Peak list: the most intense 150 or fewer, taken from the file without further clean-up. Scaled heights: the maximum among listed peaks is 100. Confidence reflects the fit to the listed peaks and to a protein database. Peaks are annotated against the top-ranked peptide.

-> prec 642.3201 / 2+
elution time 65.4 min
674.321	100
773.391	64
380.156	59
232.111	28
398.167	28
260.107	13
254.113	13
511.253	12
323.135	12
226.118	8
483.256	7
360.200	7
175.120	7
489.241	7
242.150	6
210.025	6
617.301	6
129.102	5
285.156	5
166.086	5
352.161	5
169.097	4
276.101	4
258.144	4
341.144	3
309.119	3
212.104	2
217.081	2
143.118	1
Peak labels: [(175.120, "y1"), (226.118, "a3"), (254.113, "b3"), (258.144, "internal-SGL"), (285.156, "internal-VGQ"), (323.135, "b4-H2O"), (341.144, "b4"), (360.200, "y3"), (380.156, "b5-H2O"), (398.167, "b5"), (483.256, "a6"), (489.241, "y4"), (511.253, "b6"), (617.301, "y5"), (674.321, "y6"), (773.391, "y7")]
Peptide: (-17.03)-QAASGLVGQENAR
Conf.: 99%
Other possibilities: none close
Modified residues: cyclisation to pyroglutamate on the N-terminus
Molecular formula: C52H86N18O20
Precursor mass error: -0.7 ppm
Matched intensity: 80%
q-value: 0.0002
Neutral mass: 1282.626 Da

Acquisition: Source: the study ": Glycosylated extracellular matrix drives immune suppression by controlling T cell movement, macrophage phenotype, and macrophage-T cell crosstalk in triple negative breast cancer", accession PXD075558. Biological source: Homo sapiens. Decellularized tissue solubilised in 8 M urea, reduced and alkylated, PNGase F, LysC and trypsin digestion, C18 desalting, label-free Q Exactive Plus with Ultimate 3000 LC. enzyme=trypsin.